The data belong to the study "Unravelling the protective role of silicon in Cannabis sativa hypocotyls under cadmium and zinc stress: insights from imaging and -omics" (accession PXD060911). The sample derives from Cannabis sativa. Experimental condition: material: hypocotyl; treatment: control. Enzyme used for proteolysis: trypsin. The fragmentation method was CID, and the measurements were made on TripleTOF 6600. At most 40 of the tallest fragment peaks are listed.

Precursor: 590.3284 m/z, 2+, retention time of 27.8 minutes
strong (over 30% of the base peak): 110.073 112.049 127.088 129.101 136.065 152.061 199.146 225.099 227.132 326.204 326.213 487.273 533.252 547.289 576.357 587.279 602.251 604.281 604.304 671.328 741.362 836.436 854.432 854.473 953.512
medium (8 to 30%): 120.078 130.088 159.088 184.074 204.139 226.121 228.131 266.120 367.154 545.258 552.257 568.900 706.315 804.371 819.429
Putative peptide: (ac)-ALVLHAGNTNK 0.90
Mods: acetylation on the N-terminus
Calculated monoisotopic mass: 1178.6408 Da
Share of listed intensity explained: 40%
Cleavages seen: 4 of 10
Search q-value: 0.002
Peaks accounted for: 110.073 -> immonium H, 129.101 -> y1-H2O, 130.088 -> y1-NH3, 199.146 -> a2, 326.204 -> b3, 576.357 -> b5, 587.279 -> y6-NH3, 604.304 -> y6, 741.362 -> y7, 836.436 -> y8-H2O, 854.432 -> y8, 953.512 -> y9